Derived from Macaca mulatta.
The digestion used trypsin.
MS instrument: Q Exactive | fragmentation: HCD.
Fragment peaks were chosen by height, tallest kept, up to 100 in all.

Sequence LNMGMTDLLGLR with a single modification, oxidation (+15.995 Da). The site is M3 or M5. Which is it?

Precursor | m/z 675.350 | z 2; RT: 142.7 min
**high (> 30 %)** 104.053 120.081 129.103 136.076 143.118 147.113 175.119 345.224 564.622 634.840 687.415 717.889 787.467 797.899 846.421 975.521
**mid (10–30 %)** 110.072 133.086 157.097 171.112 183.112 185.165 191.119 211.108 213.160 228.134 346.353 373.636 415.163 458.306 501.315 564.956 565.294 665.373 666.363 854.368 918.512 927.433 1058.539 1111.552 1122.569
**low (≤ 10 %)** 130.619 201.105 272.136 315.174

The site of modification is M3; the peptide is LNM(ox)GMTDLLGLR. What is seen for y8 at 918.512 and y9 at 975.521 fits M3 and does not fit M5.

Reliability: 99%
Identified fragments: y1 = 175.119, y3 = 345.224, y4 = 458.306, y7 = 787.467, y8 = 918.512, y9 = 975.521, y10 = 1122.569, b2 = 228.134, b2-NH3 = 211.108, b4-NH3 = 415.163, immonium M = 104.053